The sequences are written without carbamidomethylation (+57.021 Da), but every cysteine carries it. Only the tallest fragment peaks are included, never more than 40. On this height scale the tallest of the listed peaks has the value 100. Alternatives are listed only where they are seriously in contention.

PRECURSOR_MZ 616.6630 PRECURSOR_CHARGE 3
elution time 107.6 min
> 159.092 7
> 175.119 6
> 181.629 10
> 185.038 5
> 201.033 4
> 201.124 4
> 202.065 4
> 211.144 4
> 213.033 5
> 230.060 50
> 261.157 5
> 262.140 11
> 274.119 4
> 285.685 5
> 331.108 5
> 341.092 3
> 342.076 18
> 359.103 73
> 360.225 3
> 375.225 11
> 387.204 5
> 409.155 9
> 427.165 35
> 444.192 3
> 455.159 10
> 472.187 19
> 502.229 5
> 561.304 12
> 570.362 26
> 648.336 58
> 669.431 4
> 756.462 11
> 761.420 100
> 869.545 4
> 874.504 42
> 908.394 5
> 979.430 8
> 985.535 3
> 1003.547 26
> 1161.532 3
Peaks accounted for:
261.157  y2 +NK
360.225  y3 +V
570.362  y5 +PL
285.685  y5++
669.431  y6 +V
756.462  y7 +S
869.545  y8 +L
908.394  b8
979.430  b9 +A
1161.532  b11-H2O
159.092  imm(W)
Top hit: YPDFAAGWALSVPLVNK
How sure: 90%
Molecular formula: C89H130N20O23
Cleavages seen: 7 of 16
Residues the ladder does not order: Y1-W8, P13-L14, N16-K17

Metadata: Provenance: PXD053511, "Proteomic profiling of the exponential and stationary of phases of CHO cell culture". This sample is of Cricetulus griseus origin. Sample conditions: strain: CHO-K1GS (non-antibody producing); material: cell pellet; medium: CD FortiCHO with 4 mM L-glutamine; treatment: cycloheximide before harvest; dose: 100 µg/ml for 5 min; time: 96 h (exponential phase). Digestion enzyme: trypsin. These are HCD spectra acquired on Orbitrap Eclipse.